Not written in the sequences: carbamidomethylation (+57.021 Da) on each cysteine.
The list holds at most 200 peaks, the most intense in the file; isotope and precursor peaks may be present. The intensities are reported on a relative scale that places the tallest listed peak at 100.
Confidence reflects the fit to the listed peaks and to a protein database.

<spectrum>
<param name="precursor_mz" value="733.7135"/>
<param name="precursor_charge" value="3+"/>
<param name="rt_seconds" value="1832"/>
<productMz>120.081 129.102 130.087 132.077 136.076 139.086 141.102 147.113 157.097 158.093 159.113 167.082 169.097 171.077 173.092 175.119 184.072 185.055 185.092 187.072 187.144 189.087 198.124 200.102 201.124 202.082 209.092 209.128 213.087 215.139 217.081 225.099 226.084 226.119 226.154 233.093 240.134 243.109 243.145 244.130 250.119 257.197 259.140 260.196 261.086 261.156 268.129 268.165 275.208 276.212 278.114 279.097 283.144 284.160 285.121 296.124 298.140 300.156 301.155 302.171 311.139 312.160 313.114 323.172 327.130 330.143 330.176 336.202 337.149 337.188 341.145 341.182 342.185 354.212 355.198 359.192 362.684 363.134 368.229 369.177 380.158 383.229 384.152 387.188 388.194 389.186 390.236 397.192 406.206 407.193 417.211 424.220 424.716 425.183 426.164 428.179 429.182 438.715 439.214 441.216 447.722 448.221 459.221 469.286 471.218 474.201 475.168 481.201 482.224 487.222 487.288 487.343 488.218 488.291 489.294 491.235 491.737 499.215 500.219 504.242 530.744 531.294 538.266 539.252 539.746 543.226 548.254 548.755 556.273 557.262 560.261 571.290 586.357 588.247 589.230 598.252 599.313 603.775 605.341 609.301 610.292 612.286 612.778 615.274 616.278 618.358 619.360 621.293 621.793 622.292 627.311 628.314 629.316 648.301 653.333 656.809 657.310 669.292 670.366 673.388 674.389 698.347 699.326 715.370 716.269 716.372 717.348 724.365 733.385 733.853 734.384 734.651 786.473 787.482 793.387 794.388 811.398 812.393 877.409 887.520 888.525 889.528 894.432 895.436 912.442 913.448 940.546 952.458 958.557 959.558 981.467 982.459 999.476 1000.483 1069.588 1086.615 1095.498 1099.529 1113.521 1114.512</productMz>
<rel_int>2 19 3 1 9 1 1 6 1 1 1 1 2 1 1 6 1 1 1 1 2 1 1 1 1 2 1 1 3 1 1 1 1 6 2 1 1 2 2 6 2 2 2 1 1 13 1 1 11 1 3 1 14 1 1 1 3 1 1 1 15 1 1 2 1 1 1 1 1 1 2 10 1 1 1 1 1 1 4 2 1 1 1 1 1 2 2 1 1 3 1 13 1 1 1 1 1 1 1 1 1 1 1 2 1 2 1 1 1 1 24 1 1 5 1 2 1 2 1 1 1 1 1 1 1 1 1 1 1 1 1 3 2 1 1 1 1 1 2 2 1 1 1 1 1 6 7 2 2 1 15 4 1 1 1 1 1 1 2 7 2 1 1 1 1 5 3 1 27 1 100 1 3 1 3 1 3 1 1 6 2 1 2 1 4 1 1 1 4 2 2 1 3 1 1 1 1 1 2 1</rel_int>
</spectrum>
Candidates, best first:
1. KPQDSAPSTSNQATISVPDKK (99%)
Chemical formula: C92H155N27O35
Monoisotopic mass: 2198.1179 Da
Error: +0.4 ppm
Observed mass: 2198.119 Da
Stretches of unproven order: K1-P2, D4-S5
Marked peaks: 147.113 = y1 | 275.208 = y2 | 390.236 = y3 | 487.288 = y4 | 586.357 = y5 | 673.388 = y6 | 786.473 = y7 | 887.520 = y8 | 958.557 = y9 | 1086.615 = y10 | 226.154 = b2 | 354.212 = b3 | 556.273 = b5 | 627.311 = b6 | 724.365 = b7 | 362.684 = b7^2 | 811.398 = b8 | 912.442 = b9 | 999.476 = b10 | 1113.521 = b11 | 557.262 = b11^2 | 621.293 = b12^2 | 656.809 = b13^2 | 129.102 = y1-H2O | 130.087 = y1-NH3 | 257.197 = y2-H2O | 940.546 = y9-H2O | 1069.588 = y10-NH3 | 209.128 = b2-NH3 | 336.202 = b3-H2O | 337.188 = b3-NH3 | 169.097 = b3-NH3^2 | 226.119 = b4-H2O^2 | 538.266 = b5-H2O | 539.252 = b5-NH3 | 609.301 = b6-H2O | 793.387 = b8-H2O | 397.192 = b8-H2O^2 | 894.432 = b9-H2O | 447.722 = b9-H2O^2 | 981.467 = b10-H2O | 491.235 = b10-H2O^2 | 1095.498 = b11-H2O | 548.254 = b11-H2O^2 | 612.286 = b12-H2O^2 | 612.778 = b12-NH3^2 | 648.301 = b13-NH3^2 | 599.313 = a6 | 284.160 = internal-SVP | 302.171 = internal-TIS | 330.143 = internal-SNQ | 341.145 = internal-PQD | 341.182 = internal-PDK | 428.179 = internal-PQDS | 499.215 = internal-PQDSA | 615.274 = internal-PSTSNQ | 276.212 = y2 isotope | 342.185 = internal-PDK isotope | 448.221 = b9-H2O^2 isotope | 488.291 = y4 isotope | 489.294 = y4 2nd isotope | 491.737 = b10-H2O^2 isotope | 500.219 = internal-PQDSA isotope | 548.755 = b11-H2O^2 isotope | 616.278 = internal-PSTSNQ isotope | 621.793 = b12^2 isotope | 622.292 = b12^2 2nd isotope | 628.314 = b6 isotope | 629.316 = b6 2nd isotope | 657.310 = b13^2 isotope | 674.389 = y6 isotope | 787.482 = y7 isotope | 794.388 = b8-H2O isotope | 888.525 = y8 isotope | 889.528 = y8 2nd isotope | 895.436 = b9-H2O isotope | 913.448 = b9 isotope | 959.558 = y9 isotope | 1000.483 = b10 isotope

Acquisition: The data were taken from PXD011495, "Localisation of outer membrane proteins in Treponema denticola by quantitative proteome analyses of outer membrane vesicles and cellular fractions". Species: Treponema denticola ATCC 35405. Recorded for this sample: strain: ATCC 35405. Digestion was done with trypsin. Mass spectrometer: Q Exactive. Fragmentation method: HCD.